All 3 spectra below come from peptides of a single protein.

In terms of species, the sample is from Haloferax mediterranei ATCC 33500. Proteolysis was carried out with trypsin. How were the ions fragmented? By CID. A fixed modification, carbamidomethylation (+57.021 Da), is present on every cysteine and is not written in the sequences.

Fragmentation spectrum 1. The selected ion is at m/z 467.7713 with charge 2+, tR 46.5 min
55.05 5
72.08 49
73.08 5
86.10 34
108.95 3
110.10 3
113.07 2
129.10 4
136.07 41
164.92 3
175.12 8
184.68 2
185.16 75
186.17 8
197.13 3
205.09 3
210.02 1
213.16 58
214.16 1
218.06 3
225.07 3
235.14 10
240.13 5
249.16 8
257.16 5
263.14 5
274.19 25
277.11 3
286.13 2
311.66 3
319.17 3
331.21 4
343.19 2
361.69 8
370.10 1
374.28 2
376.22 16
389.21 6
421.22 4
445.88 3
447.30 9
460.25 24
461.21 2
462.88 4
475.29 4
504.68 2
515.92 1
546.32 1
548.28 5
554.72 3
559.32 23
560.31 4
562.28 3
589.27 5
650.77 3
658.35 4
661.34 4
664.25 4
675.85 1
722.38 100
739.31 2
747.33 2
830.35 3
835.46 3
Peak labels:
- y1, 175.12
- y2, 274.19
- y3, 389.21
- y4, 460.25
- y5, 559.32
- y6, 722.38
- y6 2+, 361.69
- y7, 835.46
- b2, 213.16
- b3, 376.22
- b4, 475.29
- b5, 546.32
- y2-NH3, 257.16
- a2, 185.16
- a4, 447.30
- int(YV-CO), 235.14
- int(YV), 263.14
- imm. V, 72.08
- imm. L/I, 86.10
- imm. Y, 136.07
- imm. V isotope, 73.08
Hits:
1. VLYVADVR	99%

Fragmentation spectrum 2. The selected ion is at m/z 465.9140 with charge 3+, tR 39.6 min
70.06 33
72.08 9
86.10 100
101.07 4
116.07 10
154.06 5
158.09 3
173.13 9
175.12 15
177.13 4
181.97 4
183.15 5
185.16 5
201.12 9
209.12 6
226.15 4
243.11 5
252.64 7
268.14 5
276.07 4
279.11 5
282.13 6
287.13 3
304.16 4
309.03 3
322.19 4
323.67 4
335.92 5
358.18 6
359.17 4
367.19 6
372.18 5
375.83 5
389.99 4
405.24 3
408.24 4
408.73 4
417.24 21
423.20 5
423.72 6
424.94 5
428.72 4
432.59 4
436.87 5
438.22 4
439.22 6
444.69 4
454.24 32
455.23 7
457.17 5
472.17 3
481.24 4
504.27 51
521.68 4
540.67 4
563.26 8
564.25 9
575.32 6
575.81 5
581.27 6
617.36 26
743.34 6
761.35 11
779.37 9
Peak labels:
- y1, 175.12
- y2, 304.16
- y3, 417.24
- y3 2+, 209.12
- y4, 504.27
- y4 2+, 252.64
- y5, 617.36
- y7 2+, 408.24
- b4, 423.20
- b6, 581.27
- b8, 779.37
- y1-NH3, 158.09
- y2-NH3, 287.13
- b6-H2O, 563.26
- b6-H2O 2+, 282.13
- b8-H2O, 761.35
- b10-H2O 2+, 481.24
- a2, 201.12
- imm. P, 70.06
- imm. V, 72.08
- imm. L/I, 86.10
Hits:
1. EVGHASPTISLER	99%

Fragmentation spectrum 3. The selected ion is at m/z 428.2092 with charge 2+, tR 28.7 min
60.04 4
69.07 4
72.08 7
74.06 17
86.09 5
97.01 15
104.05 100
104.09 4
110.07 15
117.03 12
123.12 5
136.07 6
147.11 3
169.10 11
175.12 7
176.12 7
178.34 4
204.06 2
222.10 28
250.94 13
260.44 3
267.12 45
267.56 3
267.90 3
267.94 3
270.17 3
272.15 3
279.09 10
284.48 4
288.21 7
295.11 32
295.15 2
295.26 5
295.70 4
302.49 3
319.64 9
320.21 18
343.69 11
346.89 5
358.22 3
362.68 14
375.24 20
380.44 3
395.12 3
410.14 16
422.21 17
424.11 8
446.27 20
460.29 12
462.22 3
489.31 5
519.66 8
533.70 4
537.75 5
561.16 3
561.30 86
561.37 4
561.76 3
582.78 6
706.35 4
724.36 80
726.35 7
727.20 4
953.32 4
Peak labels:
- y1, 175.12
- y2, 288.21
- y3, 375.24
- y4, 446.27
- y5, 561.30
- y6, 724.36
- b2, 295.11
- b3, 410.14
- y6-H2O, 706.35
- a2, 267.12
- imm. S, 60.04
- imm. L/I, 86.09
- imm. M, 104.05
- imm. Y, 136.07
Hits:
1. MYDASLR	90%

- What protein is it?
  Stress response protein (usp, I3R3W1).

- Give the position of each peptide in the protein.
  MYDASLR (28-34), VLYVADVR (35-42), EVGHASPTISLER (43-55).

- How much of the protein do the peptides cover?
  They cover 28 of 145 residues (19%).